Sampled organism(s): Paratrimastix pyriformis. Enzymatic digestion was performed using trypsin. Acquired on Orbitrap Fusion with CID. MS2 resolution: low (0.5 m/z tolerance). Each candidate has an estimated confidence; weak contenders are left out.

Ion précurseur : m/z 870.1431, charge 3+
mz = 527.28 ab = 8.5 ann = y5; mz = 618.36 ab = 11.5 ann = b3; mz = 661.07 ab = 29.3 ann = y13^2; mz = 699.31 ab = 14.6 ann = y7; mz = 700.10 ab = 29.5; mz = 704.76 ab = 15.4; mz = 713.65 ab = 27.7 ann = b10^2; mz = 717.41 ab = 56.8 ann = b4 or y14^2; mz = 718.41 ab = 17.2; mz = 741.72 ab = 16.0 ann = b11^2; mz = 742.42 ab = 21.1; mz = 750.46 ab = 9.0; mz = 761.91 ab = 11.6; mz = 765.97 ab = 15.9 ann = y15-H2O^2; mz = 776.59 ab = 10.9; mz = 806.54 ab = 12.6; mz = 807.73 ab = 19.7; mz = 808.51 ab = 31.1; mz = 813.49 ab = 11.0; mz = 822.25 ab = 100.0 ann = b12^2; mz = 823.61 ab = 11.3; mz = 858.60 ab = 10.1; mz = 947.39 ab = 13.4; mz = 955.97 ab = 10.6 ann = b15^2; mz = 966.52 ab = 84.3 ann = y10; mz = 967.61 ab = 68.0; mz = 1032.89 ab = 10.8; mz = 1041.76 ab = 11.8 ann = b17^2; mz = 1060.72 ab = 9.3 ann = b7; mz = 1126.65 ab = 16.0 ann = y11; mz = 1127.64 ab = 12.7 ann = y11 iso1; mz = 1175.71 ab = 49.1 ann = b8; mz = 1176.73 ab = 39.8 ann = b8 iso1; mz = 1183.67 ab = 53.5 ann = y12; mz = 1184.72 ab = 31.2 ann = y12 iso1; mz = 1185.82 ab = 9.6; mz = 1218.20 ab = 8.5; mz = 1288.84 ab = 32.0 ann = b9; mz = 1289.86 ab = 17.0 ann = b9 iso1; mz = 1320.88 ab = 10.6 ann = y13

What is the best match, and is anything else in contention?
(tmt)-FQLVTELDLHGC(cam)PGLTAPAIAR
Conf.: 99%
Next best: none in contention

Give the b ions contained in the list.
b3, b7, b8, b9, b10, b11, b12, b15 and b17.

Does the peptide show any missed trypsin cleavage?
None.

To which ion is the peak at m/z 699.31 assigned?
The annotation at m/z 699.31 is y7, which stands for the last 7 residues (TAPAIAR), charge 1+.

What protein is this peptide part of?
F-box domain-containing protein (PAPYR_3918, A0ABQ8UKY1), residues 213 to 234 (not unique: other genes encoding it, 1).